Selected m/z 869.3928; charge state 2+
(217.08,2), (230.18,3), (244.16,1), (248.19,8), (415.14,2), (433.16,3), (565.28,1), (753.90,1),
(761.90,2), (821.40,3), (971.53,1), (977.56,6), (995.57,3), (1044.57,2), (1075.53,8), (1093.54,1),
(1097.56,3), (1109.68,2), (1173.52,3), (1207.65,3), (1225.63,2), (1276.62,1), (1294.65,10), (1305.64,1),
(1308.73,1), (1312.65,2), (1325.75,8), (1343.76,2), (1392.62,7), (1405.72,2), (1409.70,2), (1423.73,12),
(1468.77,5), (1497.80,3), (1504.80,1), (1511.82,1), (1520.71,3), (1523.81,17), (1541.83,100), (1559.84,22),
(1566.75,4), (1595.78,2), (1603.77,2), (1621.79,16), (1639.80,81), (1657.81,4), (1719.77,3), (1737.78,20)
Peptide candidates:
#1 TDSEK(+4.03)PFR(+6.02)GS(+79.97)QS(+79.97)PK(+4.03), 0.90
PTMs: a SILAC label on K5, a heavy SILAC label on R8, phosphorylation on S10, phosphorylation on S12 and a SILAC label on K14; Molecular formula: C60[13C]6H100[2H]8N20O30P2; Calculated monoisotopic mass: 1736.7719 Da; Error: -0.5 ppm; Matched intensity: 20%; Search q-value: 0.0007; Protein: Thyroid hormone receptor-associated protein 3 (THRAP3, Q9Y2W1); Organism: Homo sapiens; Order taken from the database: T1-D2, S3-E4, P6-R8, G9-S12, P13-K14
Matched peaks: 248.19 [y2], 1173.52 [y9], 1305.64 [y10], 217.08 [b2], 433.16 [b4], 565.28 [b5], 971.53 [b8], 230.18 [y2-H2O], 1075.53 [y9-H3PO4], 1207.65 [y10-H3PO4], 1423.73 [y12-H3PO4], 1097.56 [b10-H3PO4], 1225.63 [b11-H3PO4], 1392.62 [b12-H3PO4], 1737.78 [parent]

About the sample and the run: Taxonomy: Homo sapiens. Protease for the digest: trypsin. Instrument: Q Exactive HF-X. Processing: isotope clusters collapsed and converted to charge 1; other peaks left as measured.